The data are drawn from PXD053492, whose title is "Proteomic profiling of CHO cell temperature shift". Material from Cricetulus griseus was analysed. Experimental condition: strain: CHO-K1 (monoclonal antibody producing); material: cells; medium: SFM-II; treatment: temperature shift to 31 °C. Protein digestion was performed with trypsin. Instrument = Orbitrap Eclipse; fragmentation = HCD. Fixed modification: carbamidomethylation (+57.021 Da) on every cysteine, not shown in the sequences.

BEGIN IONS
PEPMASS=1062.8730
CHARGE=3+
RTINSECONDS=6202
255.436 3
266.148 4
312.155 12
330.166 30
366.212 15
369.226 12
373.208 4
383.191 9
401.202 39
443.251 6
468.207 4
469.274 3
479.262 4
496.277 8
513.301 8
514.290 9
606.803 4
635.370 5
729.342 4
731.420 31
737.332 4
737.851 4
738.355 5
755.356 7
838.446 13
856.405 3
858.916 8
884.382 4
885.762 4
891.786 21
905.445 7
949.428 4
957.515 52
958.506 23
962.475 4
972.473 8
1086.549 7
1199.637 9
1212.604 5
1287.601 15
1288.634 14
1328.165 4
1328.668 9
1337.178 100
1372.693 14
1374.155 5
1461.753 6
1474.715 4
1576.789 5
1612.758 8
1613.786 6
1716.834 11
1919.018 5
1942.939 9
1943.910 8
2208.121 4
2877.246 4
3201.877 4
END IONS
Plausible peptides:
#1 ISELAPPASDSTVTKLDFDLEPEPPPAPPR, probability 90%
Mods: none
Molecular formula: C143H224N34O48
Bond coverage: 12 of 29
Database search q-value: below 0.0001
Precursor neutral mass: 3185.597 Da
Order not shown by the fragments: I1-E3, P7-V13, T14-L16, F18-D19, P22-E23, P24-A27, P28-R30
Fragment ions: [(369.226, "y3+"), (731.420, "y7+"), (366.212, "y7++"), (957.515, "y9+"), (479.262, "y9++"), (1086.549, "y10+"), (1199.637, "y11+"), (1461.753, "y13+"), (1576.789, "y14+"), (1919.018, "y17+"), (1288.634, "y24++"), (1337.178, "y25++"), (1372.693, "y26++"), (330.166, "b3+"), (443.251, "b4+"), (514.290, "b5+"), (1328.165, "y25-H2O++"), (1328.668, "y25-NH3++"), (312.155, "b3-H2O+"), (496.277, "b5-H2O+"), (266.148, "APP internal"), (401.202, "SELA internal"), (468.207, "PPASD internal")]